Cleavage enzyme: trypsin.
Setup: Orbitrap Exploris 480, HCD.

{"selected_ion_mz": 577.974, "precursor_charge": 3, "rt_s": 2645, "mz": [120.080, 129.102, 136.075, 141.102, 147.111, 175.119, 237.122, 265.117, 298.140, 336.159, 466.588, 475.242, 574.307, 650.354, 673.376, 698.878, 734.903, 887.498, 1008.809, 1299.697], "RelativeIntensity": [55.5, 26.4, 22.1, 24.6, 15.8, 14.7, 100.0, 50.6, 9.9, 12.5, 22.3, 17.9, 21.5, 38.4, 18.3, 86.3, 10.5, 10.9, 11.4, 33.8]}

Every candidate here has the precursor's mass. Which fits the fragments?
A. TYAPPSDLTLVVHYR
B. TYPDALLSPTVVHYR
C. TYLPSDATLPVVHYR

Answer: A, TYAPPSDLTLVVHYR.

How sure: confident
Ion assignments: {"136.08": "imm. Y", "175.12": "y1", "237.12": "a2", "265.12": "b2", "336.16": "b3", "475.24": "y3", "574.31": "y4", "650.35": "y11++", "673.38": "y5", "698.88": "y12++", "887.50": "y7", "1299.70": "y11"}